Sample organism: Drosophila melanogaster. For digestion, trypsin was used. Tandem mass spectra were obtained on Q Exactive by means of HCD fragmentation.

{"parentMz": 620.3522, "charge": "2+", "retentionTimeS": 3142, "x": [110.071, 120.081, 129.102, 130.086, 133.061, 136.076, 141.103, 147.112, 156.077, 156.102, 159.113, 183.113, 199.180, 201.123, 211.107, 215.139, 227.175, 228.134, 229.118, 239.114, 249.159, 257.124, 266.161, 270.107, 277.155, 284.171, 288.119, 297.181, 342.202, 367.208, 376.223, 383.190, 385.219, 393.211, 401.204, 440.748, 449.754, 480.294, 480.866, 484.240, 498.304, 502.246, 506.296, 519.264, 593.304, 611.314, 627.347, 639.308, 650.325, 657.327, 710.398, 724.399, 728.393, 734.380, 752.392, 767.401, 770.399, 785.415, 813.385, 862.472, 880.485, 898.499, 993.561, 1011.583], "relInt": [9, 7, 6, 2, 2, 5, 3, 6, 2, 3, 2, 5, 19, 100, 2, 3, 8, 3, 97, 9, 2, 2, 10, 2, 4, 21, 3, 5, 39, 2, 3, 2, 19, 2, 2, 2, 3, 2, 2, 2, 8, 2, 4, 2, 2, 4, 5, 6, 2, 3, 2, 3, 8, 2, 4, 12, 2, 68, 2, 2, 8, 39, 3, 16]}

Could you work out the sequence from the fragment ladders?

The uncharged mass of the precursor at m/z 620.3522 (2+) is 1238.690 Da.

Reading from the C-terminal end, the y series starts at water plus a proton (19.018):
y1 147.112: +128.094 = K
y2 284.171: +137.059 = H
y3 385.219: +101.048 = T
y4 498.304: +113.085 = L/I
y5 627.347: +129.043 = E
y6 728.393: +101.046 = T
y7 785.415: +57.022 = G
y8 898.499: +113.084 = L/I
y9 1011.583: +113.084 = L/I
From the final y ion to the full peptide (MH+): 228.11 = a gap, perhaps D + L/I, or E + V

The b ladder begins at 1.007 (a proton) and is read from the N-terminus:
b2 229.118: +228.111 = a gap, perhaps D + L/I, or E + V, or M + P
b3 342.202: +113.084 = L/I

That gives <228.111>LLGTELTHK; these steps do not settle the rest. Read L as L or I.

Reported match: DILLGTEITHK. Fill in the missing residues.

DI weighs 228.111, for the gap of 228.111.
Calculated mass 1238.687 Da; observed 1238.690 Da.

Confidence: secure
Marked peaks: y1 147.112, y2 284.171, y3 385.219, y4 498.304, y5 627.347, y6 728.393, y7 785.415, y7++ 393.211, y8 898.499, y8++ 449.754, y9 1011.583, y9++ 506.296, b2 229.118, b3 342.202, y1-H2O 129.102, y1-NH3 130.086, y2-H2O 266.161, y3-H2O 367.208, y4-H2O 480.294, y7-H2O 767.401, y8-H2O 880.485, y8-H2O++ 440.748, b2-H2O 211.107, a2 201.123, internal-IL-CO 199.180, internal-IT 215.139, internal-IL 227.175, internal-TH 239.114, internal-GTE-H2O 270.107, internal-GTE 288.119, internal-LGTE 401.204, immonium H 110.071